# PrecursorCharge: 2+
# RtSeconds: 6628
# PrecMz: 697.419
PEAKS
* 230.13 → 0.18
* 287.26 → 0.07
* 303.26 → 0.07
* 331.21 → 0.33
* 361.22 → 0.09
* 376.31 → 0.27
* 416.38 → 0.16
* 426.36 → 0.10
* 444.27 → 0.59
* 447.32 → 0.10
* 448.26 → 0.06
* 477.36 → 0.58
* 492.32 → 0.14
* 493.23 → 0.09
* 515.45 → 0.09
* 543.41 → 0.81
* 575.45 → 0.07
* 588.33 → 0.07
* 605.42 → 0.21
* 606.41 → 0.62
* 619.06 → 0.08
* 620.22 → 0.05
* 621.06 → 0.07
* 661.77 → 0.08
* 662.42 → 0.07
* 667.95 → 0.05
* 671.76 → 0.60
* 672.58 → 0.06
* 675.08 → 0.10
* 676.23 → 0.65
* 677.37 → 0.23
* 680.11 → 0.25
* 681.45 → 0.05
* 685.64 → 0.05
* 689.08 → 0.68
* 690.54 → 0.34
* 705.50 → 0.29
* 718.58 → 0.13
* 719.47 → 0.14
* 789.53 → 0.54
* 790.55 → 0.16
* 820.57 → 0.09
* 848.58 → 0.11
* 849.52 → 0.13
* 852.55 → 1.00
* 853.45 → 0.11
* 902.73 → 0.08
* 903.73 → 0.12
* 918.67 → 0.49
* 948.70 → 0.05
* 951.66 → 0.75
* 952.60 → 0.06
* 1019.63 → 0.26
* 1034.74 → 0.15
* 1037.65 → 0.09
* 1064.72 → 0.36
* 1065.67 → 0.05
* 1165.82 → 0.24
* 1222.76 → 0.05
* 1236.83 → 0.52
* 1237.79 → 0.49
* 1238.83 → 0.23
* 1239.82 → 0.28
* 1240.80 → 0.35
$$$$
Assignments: 376.31 y1 +K(tmt), 447.32 y2 +A, 575.45 y3 +Q, 676.23 y4 +T, 789.53 y5 +I, 902.73 y6 +L, 361.22 b1 +(tmt)-M, 492.32 b2 +M, 605.42 b3 +L, 718.58 b4 +I, 588.33 b3-NH3, 677.37 y4 isotope, 790.55 y5 isotope
Sequences that fit:
1) (tmt)-MMLITQAK(tmt), probability 90%
Mods: a TMT 6/10/11-plex tag on the N-terminus and a TMT 6/10/11-plex tag on K8; Monoisotopic mass: 1392.8239 Da; Share of listed intensity explained: 18%; Organism: Homo sapiens; Stretches of unproven order: none

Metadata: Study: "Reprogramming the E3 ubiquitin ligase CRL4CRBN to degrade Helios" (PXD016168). This one is from Homo sapiens. Proteolytic enzyme: trypsin. Instrument = Orbitrap Fusion Lumos; fragmentation = CID. MS2 resolution: low (0.5 m/z tolerance).